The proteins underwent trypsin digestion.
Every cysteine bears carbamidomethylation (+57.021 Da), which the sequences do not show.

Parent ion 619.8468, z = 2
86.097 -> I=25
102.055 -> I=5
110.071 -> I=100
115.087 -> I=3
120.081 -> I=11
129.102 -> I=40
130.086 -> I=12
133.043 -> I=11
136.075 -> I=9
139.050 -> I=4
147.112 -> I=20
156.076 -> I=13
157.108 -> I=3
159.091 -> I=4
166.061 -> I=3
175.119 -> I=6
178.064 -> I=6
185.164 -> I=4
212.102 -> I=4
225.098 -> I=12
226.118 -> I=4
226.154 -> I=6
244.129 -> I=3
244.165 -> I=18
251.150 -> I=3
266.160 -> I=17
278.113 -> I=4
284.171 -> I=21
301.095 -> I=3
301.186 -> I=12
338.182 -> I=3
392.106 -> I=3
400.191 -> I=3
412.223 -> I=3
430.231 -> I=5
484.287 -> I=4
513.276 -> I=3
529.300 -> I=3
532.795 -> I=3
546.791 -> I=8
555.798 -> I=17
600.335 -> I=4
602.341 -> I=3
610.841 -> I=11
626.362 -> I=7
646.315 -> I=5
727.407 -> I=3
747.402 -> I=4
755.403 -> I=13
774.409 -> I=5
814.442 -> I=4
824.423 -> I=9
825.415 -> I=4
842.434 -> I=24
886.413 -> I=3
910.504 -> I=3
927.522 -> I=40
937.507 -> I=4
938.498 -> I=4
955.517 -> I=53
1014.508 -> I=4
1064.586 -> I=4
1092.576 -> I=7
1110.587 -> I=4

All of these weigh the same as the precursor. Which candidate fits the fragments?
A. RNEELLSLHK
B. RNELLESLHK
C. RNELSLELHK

Candidate B.

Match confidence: secure
Fragment ions: 147.112 [y1], 284.171 [y2], 484.287 [y4], 400.191 [b3], 513.276 [b4], 626.362 [b5], 755.403 [b6], 842.434 [b7], 955.517 [b8], 1092.576 [b9], 546.791 [b9 2+], 129.102 [y1-H2O], 130.086 [y1-NH3], 266.160 [y2-H2O], 824.423 [b7-H2O], 825.415 [b7-NH3], 937.507 [b8-H2O], 938.498 [b8-NH3], 727.407 [a6], 814.442 [a7], 927.522 [a8], 1064.586 [a9], 610.841 [parent-H2O 2+], 251.150 [int(LH)], 338.182 [int(SLH)], 86.097 [immonium L/I], 102.055 [immonium E], 110.071 [immonium H]